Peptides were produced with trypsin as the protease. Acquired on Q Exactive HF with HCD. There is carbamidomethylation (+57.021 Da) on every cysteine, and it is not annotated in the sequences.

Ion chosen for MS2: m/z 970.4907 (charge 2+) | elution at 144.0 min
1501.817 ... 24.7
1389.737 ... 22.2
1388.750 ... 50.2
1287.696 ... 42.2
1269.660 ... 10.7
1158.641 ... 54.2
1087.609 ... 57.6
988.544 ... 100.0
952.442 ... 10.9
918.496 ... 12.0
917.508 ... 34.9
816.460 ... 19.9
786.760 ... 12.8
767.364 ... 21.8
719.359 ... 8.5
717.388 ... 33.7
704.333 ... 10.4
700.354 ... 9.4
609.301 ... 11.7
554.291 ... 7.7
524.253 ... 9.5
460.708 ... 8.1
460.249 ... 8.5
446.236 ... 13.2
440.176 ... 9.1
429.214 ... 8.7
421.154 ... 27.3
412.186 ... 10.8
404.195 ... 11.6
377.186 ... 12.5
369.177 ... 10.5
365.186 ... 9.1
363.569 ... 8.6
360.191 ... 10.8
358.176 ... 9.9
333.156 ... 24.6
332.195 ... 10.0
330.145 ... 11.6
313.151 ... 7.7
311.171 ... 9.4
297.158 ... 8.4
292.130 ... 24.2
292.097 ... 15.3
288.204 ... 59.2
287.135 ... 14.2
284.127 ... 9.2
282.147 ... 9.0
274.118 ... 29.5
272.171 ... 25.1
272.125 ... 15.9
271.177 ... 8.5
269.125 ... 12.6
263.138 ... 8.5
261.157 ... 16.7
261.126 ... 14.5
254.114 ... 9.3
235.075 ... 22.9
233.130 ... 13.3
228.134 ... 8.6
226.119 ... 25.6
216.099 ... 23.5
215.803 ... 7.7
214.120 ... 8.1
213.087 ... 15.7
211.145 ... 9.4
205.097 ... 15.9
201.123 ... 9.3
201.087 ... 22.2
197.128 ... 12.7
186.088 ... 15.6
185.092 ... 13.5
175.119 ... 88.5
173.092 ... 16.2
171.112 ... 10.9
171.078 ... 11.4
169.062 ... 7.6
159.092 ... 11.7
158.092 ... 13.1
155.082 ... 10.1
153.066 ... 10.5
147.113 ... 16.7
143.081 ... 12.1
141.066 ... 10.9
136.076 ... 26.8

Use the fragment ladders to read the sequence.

Precursor m/z 970.4907 at 2+ works out to 1938.967 Da neutral mass.

y ions read from the C-terminal end; the starting point is water plus a proton (19.018):
y1 175.119: +156.101 = R
y2 288.204: +113.085 = L/I
y(n) 717.388: +429.184 = a stretch that the mass alone does not identify
y(n) 816.460: +99.072 = V
y(n) 917.508: +101.048 = T
y(n) 988.544: +71.036 = A
y(n) 1087.609: +99.065 = V
y(n) 1158.641: +71.032 = A
y(n) 1287.696: +129.055 = E
y(n) 1388.750: +101.054 = T
y(n) 1501.817: +113.067 = L/I
From: last y ion; to: whole peptide (MH+); difference: 438.16 = a stretch that the mass alone does not identify

The b ions, taken from the N-terminus, build up from a proton (1.007):
b2 205.097: +204.090 = a gap (could be F + G, in either order)
b3 292.130: +87.033 = S
b(n) 952.442: +660.312 = a stretch that the mass alone does not identify

Given the precursor mass, the b ion at 292.130 and the y ion at 1501.817 break bonds that are 147.03 apart: M(+15.99)

That gives [204.090 Da]SM(ox)LTEAVATV[429.184 Da]LR; these steps do not settle the rest. Leu and Ile weigh the same, so both are written L.

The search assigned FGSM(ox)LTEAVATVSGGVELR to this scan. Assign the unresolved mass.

FG weighs 204.090, for the gap of 204.090.
SGGVE weighs 429.186, for the gap of 429.184.
Its calculated mass is 1938.972 Da, and the precursor gives 1938.967.

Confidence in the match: 0.99
Explained peaks:
175.12	y_1
288.20	y_2
717.39	y_7
816.46	y_8
917.51	y_9
988.54	y_10
1087.61	y_11
1158.64	y_12
1287.70	y_13
1388.75	y_14
1501.82	y_15
205.10	b_2
292.13	b_3
952.44	b_9
158.09	y_1-NH3
271.18	y_2-NH3
700.35	y_7-NH3
1269.66	y_13-H2O
274.12	b_3-H2O
421.15	b_4-H2O
155.08	internal AT-H2O
171.11	internal AV
173.09	internal AT
201.09	internal EA
201.12	internal TV
214.12	internal GGV
233.13	internal M(ox)L-CO
235.08	internal SM(ox)
261.13	internal M(ox)L
292.10	internal GSM(ox)